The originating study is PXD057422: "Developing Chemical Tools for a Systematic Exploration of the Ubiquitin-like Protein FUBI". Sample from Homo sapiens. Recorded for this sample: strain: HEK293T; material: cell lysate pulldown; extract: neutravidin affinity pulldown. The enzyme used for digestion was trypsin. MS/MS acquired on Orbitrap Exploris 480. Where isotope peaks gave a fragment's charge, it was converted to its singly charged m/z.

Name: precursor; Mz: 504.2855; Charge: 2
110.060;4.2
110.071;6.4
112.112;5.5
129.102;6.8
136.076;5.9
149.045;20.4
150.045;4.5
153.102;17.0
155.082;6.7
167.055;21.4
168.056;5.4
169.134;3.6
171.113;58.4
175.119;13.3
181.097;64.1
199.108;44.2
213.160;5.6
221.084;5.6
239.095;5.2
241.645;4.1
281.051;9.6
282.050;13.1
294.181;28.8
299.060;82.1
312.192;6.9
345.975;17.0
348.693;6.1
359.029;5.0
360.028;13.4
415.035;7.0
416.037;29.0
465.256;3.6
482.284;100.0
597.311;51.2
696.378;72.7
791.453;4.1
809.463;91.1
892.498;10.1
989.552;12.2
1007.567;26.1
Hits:
* (+26)-ATLVDHGIR [85%]
Modifications: an acetaldehyde adduct on the N-terminus | Monoisotopic mass: 1006.5560 Da | Precursor error: +0.5 ppm | Explained intensity: 67% | Bond coverage: 5 of 8 | Protein match: Acetyl-CoA carboxylase 1 (ACACA, Q13085) | Protein positions: 1317-1325 | Measured neutral mass: 1006.556 Da
Identified fragments:
175.119 y1
482.284 y4
241.645 y4(2+)
597.311 y5
696.378 y6
348.693 y6(2+)
809.463 y7
199.108 b2
312.192 b3
465.256 y4-NH3
791.453 y7-H2O
892.498 y8-H2O
181.097 b2-H2O
294.181 b3-H2O
171.113 a2
1007.567 parent
213.160 internal-LV
110.071 H immonium